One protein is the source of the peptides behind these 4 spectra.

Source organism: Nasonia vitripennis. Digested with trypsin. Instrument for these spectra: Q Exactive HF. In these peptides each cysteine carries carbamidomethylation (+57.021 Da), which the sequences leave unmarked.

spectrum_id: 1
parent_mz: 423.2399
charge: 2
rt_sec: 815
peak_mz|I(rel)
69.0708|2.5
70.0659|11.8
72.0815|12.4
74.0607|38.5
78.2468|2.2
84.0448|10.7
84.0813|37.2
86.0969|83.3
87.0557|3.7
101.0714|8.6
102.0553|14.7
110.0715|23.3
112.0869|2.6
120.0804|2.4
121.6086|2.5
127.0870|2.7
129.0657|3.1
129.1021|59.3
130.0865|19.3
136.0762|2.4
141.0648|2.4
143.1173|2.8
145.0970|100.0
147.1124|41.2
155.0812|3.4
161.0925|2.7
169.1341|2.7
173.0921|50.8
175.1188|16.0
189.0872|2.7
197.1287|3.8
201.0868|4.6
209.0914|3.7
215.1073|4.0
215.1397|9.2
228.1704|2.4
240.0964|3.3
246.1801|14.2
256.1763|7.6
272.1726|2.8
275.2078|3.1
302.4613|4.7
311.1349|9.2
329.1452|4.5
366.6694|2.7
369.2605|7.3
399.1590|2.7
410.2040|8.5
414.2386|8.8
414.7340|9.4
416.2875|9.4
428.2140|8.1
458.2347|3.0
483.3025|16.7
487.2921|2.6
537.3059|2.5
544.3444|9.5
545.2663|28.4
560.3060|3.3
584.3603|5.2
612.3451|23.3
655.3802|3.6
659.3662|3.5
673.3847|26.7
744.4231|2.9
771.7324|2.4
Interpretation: TAEQAVVK
P(correct): 0.99
Fragment matches:
y1	147.1124
y2	246.1801
y4	416.2875
y5	544.3444
y6	673.3847
y7	744.4231
b2	173.0921
y1-H2O	129.1021
y1-NH3	130.0865
y2-H2O	228.1704
y6-H2O	655.3802
b2-H2O	155.0812
a1	74.0607
a2	145.0970
precursor-H2O 2+	414.2386
int. AE	201.0868
int. AEQ-H2O	311.1349
int. AEQ	329.1452
int. EQAV	428.2140
immonium V	72.0815
immonium E-H2O	84.0448
immonium K-NH3	84.0813
immonium Q	101.0714
immonium E	102.0553

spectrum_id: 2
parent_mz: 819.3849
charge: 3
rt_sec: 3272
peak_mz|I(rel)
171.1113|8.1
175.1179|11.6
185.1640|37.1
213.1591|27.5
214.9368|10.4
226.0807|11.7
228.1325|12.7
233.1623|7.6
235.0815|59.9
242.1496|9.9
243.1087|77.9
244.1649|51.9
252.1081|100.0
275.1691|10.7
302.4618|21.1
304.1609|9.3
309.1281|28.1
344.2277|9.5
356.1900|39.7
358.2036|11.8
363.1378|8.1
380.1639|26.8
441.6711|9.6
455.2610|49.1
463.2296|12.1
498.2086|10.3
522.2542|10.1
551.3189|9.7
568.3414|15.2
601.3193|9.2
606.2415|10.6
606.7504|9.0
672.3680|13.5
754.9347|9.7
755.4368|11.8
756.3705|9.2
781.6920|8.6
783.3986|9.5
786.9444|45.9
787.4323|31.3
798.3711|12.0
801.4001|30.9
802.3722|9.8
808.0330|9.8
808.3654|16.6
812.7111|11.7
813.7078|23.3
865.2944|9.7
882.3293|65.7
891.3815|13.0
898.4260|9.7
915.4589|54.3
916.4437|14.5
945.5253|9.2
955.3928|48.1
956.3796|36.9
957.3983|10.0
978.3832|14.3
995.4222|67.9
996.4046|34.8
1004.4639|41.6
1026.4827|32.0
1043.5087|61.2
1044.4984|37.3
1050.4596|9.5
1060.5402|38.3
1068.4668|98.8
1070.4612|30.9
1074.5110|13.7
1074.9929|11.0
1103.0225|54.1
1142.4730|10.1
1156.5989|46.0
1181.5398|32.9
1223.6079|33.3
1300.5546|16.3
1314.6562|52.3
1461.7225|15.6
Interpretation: NHGAANSDDLFSALQNEAKDNPK
P(correct): 0.99
Fragment matches:
y2	244.1649
y3	358.2036
y5	601.3193
y6	672.3680
y7	801.4001
y8	915.4589
y9	1043.5087
y9 2+	522.2542
y10	1156.5989
y12	1314.6562
y13	1461.7225
y20 2+	1074.5110
y21 2+	1103.0225
b2	252.1081
b3	309.1281
b4	380.1639
b9	882.3293
b9 2+	441.6711
b10	995.4222
b10 2+	498.2086
b11	1142.4730
b13	1300.5546
y7-H2O	783.3986
y8-NH3	898.4260
y9-NH3	1026.4827
b2-NH3	235.0815
b4-NH3	363.1378
b9-NH3	865.2944
b10-NH3	978.3832
b12-NH3 2+	606.7504
precursor-NH3 3+	813.7078
int. LQ	242.1496
int. QN	243.1087
int. LQN	356.1900
Apparently also in the isolation window: VINQILTEM[Oxidation]DGMGAK/2 at m/z 818.41, with b2 213.1591, y3 275.1691, b4 455.2610, y5 463.2296, b5 568.3414, y10 1068.4668

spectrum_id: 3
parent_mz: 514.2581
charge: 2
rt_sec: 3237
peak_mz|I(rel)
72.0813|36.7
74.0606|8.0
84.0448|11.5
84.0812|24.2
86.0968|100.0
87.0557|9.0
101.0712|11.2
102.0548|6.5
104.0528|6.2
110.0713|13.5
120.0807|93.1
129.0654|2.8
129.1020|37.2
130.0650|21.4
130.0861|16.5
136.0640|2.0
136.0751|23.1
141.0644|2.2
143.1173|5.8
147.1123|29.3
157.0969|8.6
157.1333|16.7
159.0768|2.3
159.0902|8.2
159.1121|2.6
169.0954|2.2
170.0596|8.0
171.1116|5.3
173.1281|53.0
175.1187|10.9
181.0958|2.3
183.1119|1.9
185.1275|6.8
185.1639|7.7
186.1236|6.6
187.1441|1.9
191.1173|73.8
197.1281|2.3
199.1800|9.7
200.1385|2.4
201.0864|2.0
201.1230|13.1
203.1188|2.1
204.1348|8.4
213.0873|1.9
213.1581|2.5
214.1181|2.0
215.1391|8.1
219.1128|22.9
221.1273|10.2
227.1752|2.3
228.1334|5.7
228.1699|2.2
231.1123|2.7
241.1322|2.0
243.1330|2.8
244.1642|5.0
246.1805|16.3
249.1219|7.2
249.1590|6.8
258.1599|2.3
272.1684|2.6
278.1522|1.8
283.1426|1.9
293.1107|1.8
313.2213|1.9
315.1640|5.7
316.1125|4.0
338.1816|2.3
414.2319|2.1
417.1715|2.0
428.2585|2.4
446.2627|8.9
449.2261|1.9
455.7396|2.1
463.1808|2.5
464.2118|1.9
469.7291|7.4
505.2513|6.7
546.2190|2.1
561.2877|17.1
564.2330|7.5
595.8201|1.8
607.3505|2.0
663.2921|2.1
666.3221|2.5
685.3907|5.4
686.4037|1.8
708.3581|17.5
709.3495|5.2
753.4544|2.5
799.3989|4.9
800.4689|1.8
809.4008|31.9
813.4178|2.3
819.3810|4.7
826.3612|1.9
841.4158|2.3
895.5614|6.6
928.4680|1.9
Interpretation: AFTFDAEVK
P(correct): 0.99
Fragment matches:
y1	147.1123
y2	246.1805
y4	446.2627
y5	561.2877
y6	708.3581
y7	809.4008
b2	219.1128
y1-H2O	129.1020
y1-NH3	130.0861
y2-H2O	228.1699
y4-H2O	428.2585
y8-H2O 2+	469.7291
b4-H2O	449.2261
a2	191.1173
precursor-H2O 2+	505.2513
int. DAE	316.1125
int. FDAE	463.1808
immonium V	72.0813
immonium T	74.0606
immonium E-H2O	84.0448
immonium K-NH3	84.0812
immonium E	102.0548
immonium F	120.0807

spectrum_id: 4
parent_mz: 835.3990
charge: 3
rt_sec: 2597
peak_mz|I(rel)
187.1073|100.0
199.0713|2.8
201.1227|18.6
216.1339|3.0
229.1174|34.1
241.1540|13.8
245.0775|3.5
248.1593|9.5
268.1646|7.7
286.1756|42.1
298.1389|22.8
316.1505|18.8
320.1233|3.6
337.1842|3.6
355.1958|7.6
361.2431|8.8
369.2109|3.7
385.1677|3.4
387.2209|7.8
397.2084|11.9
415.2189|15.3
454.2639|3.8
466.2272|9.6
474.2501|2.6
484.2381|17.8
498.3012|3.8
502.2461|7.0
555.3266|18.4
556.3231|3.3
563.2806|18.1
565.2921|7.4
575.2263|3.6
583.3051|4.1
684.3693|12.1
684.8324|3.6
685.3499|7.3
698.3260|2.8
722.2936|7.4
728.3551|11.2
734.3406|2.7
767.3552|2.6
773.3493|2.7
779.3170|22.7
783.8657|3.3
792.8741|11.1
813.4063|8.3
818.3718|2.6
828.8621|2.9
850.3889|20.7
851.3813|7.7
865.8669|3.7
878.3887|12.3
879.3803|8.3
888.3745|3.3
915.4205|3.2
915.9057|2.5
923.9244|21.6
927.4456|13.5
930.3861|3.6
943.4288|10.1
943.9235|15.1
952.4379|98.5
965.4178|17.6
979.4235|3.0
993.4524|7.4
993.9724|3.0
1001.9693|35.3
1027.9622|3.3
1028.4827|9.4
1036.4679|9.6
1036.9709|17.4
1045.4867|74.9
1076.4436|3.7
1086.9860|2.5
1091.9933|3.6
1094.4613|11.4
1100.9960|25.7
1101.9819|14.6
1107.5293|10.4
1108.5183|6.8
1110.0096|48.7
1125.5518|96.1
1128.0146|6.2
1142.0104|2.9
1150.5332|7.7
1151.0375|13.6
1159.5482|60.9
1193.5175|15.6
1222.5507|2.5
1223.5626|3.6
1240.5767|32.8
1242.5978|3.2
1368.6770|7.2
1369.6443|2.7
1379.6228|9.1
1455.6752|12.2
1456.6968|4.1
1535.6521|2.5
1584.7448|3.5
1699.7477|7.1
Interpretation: SVVESVGFDESKDPTNEEGHLTK
P(correct): 0.99
Fragment matches:
y2	248.1593
y3	361.2431
y4	498.3012
y5	555.3266
y6	684.3693
y7	813.4063
y8	927.4456
y9	1028.4827
y10	1125.5518
y10 2+	563.2806
y11	1240.5767
y12	1368.6770
y12 2+	684.8324
y13 2+	728.3551
y14	1584.7448
y14 2+	792.8741
y15	1699.7477
y15 2+	850.3889
y16 2+	923.9244
y17 2+	952.4379
y18 2+	1001.9693
y19 2+	1045.4867
y20 2+	1110.0096
y21 2+	1159.5482
b2	187.1073
b3	286.1756
b4	415.2189
b5	502.2461
b13	1379.6228
y10-H2O	1107.5293
y10-NH3	1108.5183
y11-H2O	1222.5507
y11-NH3	1223.5626
y14-H2O 2+	783.8657
y16-NH3 2+	915.4205
y17-H2O 2+	943.4288
y17-NH3 2+	943.9235
y18-NH3 2+	993.4524
y19-H2O 2+	1036.4679
y19-NH3 2+	1036.9709
y20-H2O 2+	1100.9960
y21-H2O 2+	1150.5332
y21-NH3 2+	1151.0375
b3-H2O	268.1646
b4-H2O	397.2084
b5-H2O	484.2381
b6-H2O	583.3051
a4	387.2209
int. VE-CO	201.1227
int. SK	216.1339
int. VE	229.1174
int. DE	245.0775
int. VES-H2O	298.1389
int. VES	316.1505
int. GFD	320.1233

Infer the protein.
Aminopeptidase N (A0A7M7QJD4).